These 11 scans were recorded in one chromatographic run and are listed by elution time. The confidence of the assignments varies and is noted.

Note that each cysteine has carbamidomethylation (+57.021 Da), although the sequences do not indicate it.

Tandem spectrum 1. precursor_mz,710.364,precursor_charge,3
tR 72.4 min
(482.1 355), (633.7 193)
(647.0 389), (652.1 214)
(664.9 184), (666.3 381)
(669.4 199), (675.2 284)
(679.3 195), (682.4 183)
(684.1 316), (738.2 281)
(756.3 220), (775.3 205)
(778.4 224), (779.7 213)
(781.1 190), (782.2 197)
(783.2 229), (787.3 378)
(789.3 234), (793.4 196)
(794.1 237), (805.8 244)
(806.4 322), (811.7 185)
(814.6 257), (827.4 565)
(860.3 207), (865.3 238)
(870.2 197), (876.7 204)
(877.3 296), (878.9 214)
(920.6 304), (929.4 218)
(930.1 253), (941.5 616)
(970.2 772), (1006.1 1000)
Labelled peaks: 669.4 [b7+] | 756.3 [b8+] | 779.7 [y16++] | 827.4 [b17++] | 877.3 [b18++] | 929.4 [y19++] | 941.5 [b19++] | 970.2 [b20++]
ID: DGVNDAPSLKKADTGIAVEGAT
ID confidence: 0.90
Chemical formula: C89H149N25O35; Taxon: Schizosaccharomyces pombe; Precursor neutral mass: 2128.070 Da; Order taken from the database: D1-V3, N4-A6, L9-A17, A21-T22

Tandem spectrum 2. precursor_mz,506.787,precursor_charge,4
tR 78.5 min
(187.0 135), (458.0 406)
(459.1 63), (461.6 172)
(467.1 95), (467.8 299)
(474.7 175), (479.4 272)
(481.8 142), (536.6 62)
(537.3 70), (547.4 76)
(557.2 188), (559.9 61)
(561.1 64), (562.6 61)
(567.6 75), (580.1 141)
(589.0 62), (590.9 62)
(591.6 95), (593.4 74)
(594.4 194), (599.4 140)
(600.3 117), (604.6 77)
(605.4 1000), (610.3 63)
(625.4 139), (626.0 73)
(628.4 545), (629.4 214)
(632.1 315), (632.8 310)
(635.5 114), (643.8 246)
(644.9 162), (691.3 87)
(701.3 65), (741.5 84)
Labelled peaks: 187.0 [b2+] | 547.4 [y16+++] | 567.6 [y5+] | 599.4 [b18+++] | 741.5 [y14++]
ID: SVVVASEKASSPDLSPKLLP
ID confidence: 0.20
Other contenders: DGLLSGQSRVLVLGATNRPA [0.15]
More than one peptide fits the precursor and some of the fragments.
Precursor neutral mass: 2023.119 Da

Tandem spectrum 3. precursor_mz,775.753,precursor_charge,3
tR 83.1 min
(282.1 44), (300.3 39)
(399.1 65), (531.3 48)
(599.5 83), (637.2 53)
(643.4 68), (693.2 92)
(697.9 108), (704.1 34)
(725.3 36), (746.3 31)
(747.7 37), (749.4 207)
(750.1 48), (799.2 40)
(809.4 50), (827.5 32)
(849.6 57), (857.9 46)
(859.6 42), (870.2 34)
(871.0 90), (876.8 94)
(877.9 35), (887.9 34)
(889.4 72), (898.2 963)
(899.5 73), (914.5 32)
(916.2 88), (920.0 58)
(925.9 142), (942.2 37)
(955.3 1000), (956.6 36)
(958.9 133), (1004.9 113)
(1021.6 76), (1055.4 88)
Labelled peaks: 399.1 [b4-H2O+] | 531.3 [b5+] | 599.5 [y19+++ or y13++] | 643.4 [y14++] | 693.2 [y15++] | 749.4 [y16++] | 799.2 [y17++] | 849.6 [y18++] | 898.2 [y19++] | 955.3 [y20++] | 1004.9 [y21++] | 1055.4 [y22++]
ID: DTTVNPTVIVSPDAGGAKRATALA
ID confidence: 0.90
Chemical formula: C99H169N29O35; Taxon: Schizosaccharomyces pombe; Precursor neutral mass: 2324.237 Da; Order taken from the database: D1-T2, S11-A24

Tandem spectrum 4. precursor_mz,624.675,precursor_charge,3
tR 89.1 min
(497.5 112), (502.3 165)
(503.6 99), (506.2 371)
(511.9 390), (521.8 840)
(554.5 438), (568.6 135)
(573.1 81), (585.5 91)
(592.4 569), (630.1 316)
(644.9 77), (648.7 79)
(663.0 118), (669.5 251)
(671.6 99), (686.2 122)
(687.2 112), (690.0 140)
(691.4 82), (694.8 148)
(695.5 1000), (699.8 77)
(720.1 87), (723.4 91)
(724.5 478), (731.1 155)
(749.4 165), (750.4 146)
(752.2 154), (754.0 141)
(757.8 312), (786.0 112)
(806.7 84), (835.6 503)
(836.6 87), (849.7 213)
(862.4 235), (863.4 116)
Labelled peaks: 502.3 [y4+] | 506.2 [y9++] | 573.1 [b11++] | 686.2 [b13++] | 749.4 [b7+] | 849.7 [b16++] | 862.4 [b8+] | 863.4 [b8+ M+1]
ID: DGYRSAVLPANLLQAQR
ID confidence: 0.90
Chemical formula: C81H134N26O25; Taxon: Schizosaccharomyces pombe; Precursor neutral mass: 1871.003 Da; Order taken from the database: D1-V7, P9-N11, Q14-Q16

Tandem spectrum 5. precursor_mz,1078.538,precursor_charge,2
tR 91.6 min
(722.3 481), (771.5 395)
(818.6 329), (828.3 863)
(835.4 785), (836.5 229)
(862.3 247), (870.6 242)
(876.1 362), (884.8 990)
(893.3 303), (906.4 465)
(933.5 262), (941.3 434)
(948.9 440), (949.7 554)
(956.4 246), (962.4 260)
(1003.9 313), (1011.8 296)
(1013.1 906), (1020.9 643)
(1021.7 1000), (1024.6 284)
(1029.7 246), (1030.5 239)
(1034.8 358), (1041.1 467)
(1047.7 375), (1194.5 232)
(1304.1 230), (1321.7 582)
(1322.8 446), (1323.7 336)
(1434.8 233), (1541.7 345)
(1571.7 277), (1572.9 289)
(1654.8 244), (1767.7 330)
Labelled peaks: 722.3 [b6+] | 771.5 [b13++] | 835.4 [b7+] | 836.5 [b7+ M+1] | 906.4 [b8+] | 941.3 [y16++] | 948.9 [b16++] | 962.4 [y8+] | 1013.1 [b17++] | 1020.9 [y17++] | 1194.5 [b10+] | 1321.7 [y11+] | 1322.8 [y11+ M+1] | 1434.8 [y12+] | 1541.7 [b13+] | 1571.7 [y13+] | 1572.9 [y13+ M+1] | 1654.8 [b14+] | 1767.7 [b15+]
ID: DCHTAHIACKFAELIEKI
ID confidence: 0.99
Chemical formula: C94H150N26O28S2; Precursor neutral mass: 2155.061 Da; Order taken from the database: H3-A5, C9-K10, F11-E13

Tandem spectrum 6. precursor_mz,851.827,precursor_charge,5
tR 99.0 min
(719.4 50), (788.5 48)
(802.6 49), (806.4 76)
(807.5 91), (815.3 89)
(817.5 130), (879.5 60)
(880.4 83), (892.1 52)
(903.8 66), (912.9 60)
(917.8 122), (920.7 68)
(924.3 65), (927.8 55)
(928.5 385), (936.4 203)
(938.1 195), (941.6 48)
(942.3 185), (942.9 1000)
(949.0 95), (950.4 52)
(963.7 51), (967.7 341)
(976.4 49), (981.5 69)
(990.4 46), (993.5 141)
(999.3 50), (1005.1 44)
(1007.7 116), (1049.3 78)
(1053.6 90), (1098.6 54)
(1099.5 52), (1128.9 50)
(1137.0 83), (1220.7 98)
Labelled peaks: 719.4 [y7+] | 815.3 [y14++] | 880.4 [y24+++] | 1137.0 [b21++ or b30+++]
ID: DDCVGPEVEKACKEAKGGEVILLENLRFHIEEEGSAKV
ID confidence: 0.60
Precursor neutral mass: 4254.099 Da

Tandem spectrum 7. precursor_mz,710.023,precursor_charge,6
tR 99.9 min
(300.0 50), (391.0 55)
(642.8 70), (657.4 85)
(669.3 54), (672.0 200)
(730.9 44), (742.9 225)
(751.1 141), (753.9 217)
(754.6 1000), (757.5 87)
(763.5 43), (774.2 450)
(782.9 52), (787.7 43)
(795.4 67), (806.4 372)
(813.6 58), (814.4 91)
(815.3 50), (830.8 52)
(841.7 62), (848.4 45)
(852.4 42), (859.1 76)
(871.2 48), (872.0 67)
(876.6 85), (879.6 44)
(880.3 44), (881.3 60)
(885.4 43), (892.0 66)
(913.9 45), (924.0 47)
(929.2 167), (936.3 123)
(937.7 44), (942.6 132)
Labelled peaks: 391.0 [b3+] | 672.0 [b12-H2O++] | 848.4 [y8+] | 876.6 [b24+++] | 879.6 [y15++] | 936.3 [y16++]
ID: DDCVGPEVEKACKEAKGGEVILLENLRFHIEEEGSAKV
ID confidence: 0.90
Chemical formula: C182H296N50O63S2; Taxon: Schizosaccharomyces pombe; Precursor neutral mass: 4254.094 Da; Order taken from the database: D1-C3, V4-L22, N25-I30, E31-V38

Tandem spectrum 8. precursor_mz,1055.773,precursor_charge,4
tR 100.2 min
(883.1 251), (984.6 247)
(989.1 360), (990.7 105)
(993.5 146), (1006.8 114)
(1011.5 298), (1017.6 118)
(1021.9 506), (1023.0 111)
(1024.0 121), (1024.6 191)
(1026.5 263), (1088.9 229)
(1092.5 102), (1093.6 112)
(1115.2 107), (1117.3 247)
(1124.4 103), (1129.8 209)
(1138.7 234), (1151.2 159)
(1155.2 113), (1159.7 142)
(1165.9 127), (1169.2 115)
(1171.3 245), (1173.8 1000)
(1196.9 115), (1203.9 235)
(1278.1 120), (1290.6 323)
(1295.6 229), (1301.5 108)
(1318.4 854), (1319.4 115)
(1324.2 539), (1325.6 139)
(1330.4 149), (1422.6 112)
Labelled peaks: 1024.6 [b19++] | 1088.9 [b20++] | 1117.3 [b21++] | 1278.1 [b24++] | 1290.6 [b36+++] | 1324.2 [b37+++]
ID: DVLRPMGCTVEQTATSTTVQGPPKGTLKPLESIDMETMT
ID confidence: 0.90
Chemical formula: C177H299N47O63S4; Taxon: Schizosaccharomyces pombe; Precursor neutral mass: 4219.063 Da; Order taken from the database: D1-V19, P22-K24, G25-E36, M38-T39

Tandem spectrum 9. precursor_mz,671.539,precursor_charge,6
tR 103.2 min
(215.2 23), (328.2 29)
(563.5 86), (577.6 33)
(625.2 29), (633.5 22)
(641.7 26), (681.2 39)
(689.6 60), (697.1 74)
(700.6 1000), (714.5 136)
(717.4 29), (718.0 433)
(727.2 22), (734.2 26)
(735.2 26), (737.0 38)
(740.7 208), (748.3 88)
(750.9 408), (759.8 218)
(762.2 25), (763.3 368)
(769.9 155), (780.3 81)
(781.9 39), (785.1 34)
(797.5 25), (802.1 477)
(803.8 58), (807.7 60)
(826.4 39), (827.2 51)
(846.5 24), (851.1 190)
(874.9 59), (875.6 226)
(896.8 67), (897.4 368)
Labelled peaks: 215.2 [b2+] | 328.2 [b3+] | 718.0 [y19+++] | 748.3 [y12++] | 750.9 [y20+++] | 769.9 [y21+++] | 780.3 [y6-NH3+] | 797.5 [y6+] | 851.1 [b16-H2O++]
ID: DVILSPPVSAERIVEIGPSPTLAGMAKRTLKLKYENM
ID confidence: 0.90
Chemical formula: C179H303N47O53S2; Taxon: Schizosaccharomyces pombe; Precursor neutral mass: 4023.190 Da; Order taken from the database: D1-V2, L4-I16, S19-M25, A26-K31, L32-M37

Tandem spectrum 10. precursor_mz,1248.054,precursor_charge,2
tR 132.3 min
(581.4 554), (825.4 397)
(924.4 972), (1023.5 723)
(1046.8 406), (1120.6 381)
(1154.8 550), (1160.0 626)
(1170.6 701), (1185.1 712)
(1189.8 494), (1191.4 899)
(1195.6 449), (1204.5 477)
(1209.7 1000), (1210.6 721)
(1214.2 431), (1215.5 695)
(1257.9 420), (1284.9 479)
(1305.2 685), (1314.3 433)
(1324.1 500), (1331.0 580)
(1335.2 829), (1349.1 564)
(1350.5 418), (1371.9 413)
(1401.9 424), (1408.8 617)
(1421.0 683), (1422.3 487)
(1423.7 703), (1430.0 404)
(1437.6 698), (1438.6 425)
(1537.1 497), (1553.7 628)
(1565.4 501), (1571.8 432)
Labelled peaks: 581.4 [y4+] | 825.4 [y6+] | 924.4 [y7+] | 1023.5 [y8+] | 1154.8 [y9+] | 1437.6 [y12+] | 1438.6 [y12+ M+1] | 1571.8 [b14+]
ID: DFYIGESMDPDAMVVLMNYRE
ID confidence: 0.90
Chemical formula: C109H163N25O36S3; Taxon: Schizosaccharomyces pombe; Precursor neutral mass: 2494.093 Da; Order taken from the database: D1-D9, P10-A12, L16-M17, N18-E21

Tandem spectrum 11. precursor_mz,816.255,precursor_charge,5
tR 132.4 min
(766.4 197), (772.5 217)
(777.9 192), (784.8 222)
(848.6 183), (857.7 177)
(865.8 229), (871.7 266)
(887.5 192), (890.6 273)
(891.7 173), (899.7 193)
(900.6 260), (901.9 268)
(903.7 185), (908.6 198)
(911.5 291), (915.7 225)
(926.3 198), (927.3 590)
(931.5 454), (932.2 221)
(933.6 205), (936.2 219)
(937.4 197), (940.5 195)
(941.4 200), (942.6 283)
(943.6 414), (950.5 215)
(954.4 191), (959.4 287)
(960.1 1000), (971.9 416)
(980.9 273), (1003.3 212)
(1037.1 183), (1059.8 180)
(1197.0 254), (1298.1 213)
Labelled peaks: 900.6 [y17++] | 940.5 [b8+] | 1037.1 [y19++] | 1059.8 [b18++] | 1197.0 [b21++]
ID: DKIQLIDNLLDKVNRLIICGGMAFTFLKVLNGM(ox)KIG
ID confidence: 0.50
Other contenders: DKIQLIDNLLDKVNRLIICGGM(ox)AFTFLKVLNGMKIG [0.35]
Positional isomers that this scan does not fully resolve.
Taxon: Schizosaccharomyces pombe; Precursor neutral mass: 4076.239 Da

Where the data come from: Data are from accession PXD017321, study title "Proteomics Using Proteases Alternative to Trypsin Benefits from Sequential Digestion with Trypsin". Species sampled: Schizosaccharomyces pombe OY26. Conditions of this sample: strain: oy26; material: whole cell lysate; extract: in-gel digest with AspN. Proteins were digested with Asp-N. The instrument in this experiment was LTQ Orbitrap Elite; ions were fragmented by CID. Expect fragment mass errors of up to 0.5 m/z.